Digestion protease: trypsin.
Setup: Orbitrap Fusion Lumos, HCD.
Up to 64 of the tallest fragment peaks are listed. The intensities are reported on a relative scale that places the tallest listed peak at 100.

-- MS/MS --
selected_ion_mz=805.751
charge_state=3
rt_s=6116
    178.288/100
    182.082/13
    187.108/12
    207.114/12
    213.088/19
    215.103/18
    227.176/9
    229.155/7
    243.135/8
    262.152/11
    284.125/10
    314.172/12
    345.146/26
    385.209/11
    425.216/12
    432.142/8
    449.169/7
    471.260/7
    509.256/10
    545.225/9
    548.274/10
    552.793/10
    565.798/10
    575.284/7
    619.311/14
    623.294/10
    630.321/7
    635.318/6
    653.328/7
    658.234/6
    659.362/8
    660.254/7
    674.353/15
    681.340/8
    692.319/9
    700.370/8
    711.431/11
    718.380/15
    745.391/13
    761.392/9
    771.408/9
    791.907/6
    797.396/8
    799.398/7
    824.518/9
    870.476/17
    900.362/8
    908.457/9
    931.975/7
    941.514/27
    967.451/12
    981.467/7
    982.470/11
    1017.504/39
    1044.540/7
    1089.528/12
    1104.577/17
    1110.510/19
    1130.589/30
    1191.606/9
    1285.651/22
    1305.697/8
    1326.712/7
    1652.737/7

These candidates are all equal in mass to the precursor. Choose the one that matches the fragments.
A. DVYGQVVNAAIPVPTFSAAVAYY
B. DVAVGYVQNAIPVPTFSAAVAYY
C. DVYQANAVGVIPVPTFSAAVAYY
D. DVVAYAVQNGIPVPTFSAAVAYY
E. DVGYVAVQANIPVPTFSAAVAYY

(D)
b and y ions with a match: 9 for A, 9 for B, 8 for C, 13 for D and 8 for E.

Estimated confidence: 0.99
Peaks accounted for:
mz,ion
182.082,y1
187.108,a2
215.103,b2
314.172,b3
345.146,y2
385.209,b4
548.274,b5
575.284,internal PTFSAA
619.311,b6
700.370,b7-H2O
718.380,b7
1017.504,b10
1089.528,y10
1130.589,b11
1285.651,y12
1326.712,b13